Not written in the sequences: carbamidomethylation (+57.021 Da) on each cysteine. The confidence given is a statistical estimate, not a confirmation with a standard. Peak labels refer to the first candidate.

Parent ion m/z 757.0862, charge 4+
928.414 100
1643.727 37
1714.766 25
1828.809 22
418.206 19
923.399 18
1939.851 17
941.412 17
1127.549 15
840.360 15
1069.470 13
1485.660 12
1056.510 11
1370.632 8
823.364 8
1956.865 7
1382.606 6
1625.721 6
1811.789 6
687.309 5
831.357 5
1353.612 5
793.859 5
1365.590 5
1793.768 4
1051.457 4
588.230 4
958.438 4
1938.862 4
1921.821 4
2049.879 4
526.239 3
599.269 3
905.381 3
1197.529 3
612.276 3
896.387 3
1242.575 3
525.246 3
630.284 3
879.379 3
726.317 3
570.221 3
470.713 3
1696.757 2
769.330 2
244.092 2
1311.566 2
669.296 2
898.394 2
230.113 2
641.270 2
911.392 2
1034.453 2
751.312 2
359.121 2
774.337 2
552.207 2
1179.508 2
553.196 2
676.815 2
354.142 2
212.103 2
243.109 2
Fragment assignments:
928.414 y10
1643.727 y17
1714.766 y18
1828.809 y19
418.206 y4
923.399 b10-H2O
1939.851 y20-NH3
941.412 b10
1127.549 y12
840.360 b9
1069.470 b11
1485.660 y15
1056.510 y11
1370.632 y14
1956.865 y20
1382.606 b14
1625.721 y17-H2O
1811.789 y19-NH3
687.309 y7
831.357 y9
1353.612 y14-NH3
793.859 y16(2+)
1365.590 b14-NH3
1051.457 b11-H2O
1938.862 y20-H2O
526.239 b11-H2O(2+)
599.269 b12(2+)
1197.529 b12
612.276 b6
1242.575 y13
525.246 b5
630.284 y6
726.317 b8
1696.757 y18-H2O
244.092 int(DQ)
1311.566 b13
669.296 b7
230.113 int(TQ)
911.392 y10-NH3
1034.453 y21-NH3(2+)
359.121 int(DQD)
774.337 y8
1179.508 b12-H2O
676.815 y14-H2O(2+)
212.103 int(TQ-H2O)
243.109 int(QN)
Top candidate: TAQSHSGGNTQQNAGTDQDAKPGSGPDGGER (98%)
Modifications: none | Elemental formula: C117H185N43O52 | Calculated monoisotopic mass: 3024.3154 Da | Precursor error: +0.1 ppm | Share of listed intensity explained: 89% | Backbone bonds with an ion: 22 of 30 | Protein match: NAD-dependent malic enzyme (SRIMR7_13035, A0ABY3YYS3)

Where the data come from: Sample: Streptomyces rimosus subsp. rimosus. Recorded for this sample: material: cells. Protein digestion was performed with trypsin. Source instrument: Q Exactive HF. Fragment peaks have been charge-reduced to 1+ wherever their charge could be determined.